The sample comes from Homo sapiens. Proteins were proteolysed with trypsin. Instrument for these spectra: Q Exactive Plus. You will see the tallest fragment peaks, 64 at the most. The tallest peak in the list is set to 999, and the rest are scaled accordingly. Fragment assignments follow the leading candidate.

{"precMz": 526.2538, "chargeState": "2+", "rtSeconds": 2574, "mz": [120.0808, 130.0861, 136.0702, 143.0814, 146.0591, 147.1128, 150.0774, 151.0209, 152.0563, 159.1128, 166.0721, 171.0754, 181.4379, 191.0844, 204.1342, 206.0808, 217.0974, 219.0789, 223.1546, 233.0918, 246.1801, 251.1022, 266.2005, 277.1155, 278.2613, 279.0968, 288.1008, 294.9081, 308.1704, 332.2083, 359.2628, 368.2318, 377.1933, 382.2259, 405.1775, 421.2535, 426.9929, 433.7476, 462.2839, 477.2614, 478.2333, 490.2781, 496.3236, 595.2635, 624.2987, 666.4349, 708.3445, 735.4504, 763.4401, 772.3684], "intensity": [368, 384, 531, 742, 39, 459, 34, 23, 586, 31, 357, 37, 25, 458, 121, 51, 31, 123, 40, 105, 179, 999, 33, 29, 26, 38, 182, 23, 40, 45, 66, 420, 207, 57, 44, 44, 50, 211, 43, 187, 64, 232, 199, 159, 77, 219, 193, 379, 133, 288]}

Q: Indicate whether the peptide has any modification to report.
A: The answer is yes: phosphorylation on S3.

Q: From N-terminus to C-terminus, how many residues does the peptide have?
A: 9 amino acid residues.

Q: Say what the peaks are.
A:
147.1128 y1 +K
246.1801 y2 +V
359.2628 y3 +L
496.3236 y4 +H
666.4349 y6 +GL
219.0789 b2 +SM
130.0861 y1-NH3
735.4504 y7-H3PO4
368.2318 y7-H3PO4^2+
433.7476 y8-H3PO4^2+
288.1008 b3-H3PO4
595.2635 b6-H3PO4
708.3445 b7-H3PO4
191.0844 a2
477.2614 prec-H3PO4^2+
308.1704 GLH internal
421.2535 GLHL internal

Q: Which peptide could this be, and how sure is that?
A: SMS[Phospho]GLHLVK
Confidence: 99%

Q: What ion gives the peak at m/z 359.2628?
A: It is y3 at m/z 359.2628: the last 3 residues (LVK), charge 1+.

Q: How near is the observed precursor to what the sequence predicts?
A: The calculated value is m/z 526.2539, and the resulting error is -0.3 ppm.

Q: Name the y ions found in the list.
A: y1, y2, y3, y4 and y6.

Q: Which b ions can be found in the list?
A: b2.